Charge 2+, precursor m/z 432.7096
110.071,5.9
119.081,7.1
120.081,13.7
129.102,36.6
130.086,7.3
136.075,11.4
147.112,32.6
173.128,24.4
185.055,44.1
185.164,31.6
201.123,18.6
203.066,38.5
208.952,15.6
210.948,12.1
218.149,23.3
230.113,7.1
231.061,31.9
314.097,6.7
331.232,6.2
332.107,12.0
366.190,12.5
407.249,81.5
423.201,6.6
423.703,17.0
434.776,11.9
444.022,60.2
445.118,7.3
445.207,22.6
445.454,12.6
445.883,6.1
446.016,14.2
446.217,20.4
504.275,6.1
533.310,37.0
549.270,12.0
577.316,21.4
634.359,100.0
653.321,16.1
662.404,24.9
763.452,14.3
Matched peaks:
y1 +K	147.112
y2 +A	218.149
y3 +L	331.232
y5 +VC	533.310
y6 +T	634.359
b2 +DD	231.061
b3 +T	332.107
y1-H2O	129.102
y1-NH3	130.086
y2-NH3	201.123
y7-H2O++	366.190
b3-H2O	314.097
a2	203.066
parent-H2O++	423.703
Sequence: DDTVCLAK
Confidence: very strong, 98%
Molecular formula: C35H61N9O14S
Bonds covered: 5 of 7
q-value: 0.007
Observed mass: 863.405 Da
Order not fixed by the main ion series: V4-C5

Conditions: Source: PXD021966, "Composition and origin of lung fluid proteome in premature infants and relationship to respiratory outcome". In terms of species, the sample is from Homo sapiens. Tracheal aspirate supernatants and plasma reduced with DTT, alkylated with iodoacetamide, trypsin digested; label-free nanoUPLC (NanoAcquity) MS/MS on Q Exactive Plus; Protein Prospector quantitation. Sample conditions: material: tracheal aspirate; clinical group: intubated premature infant with lung injury. The proteins had been digested by trypsin. Ions fragmented via HCD.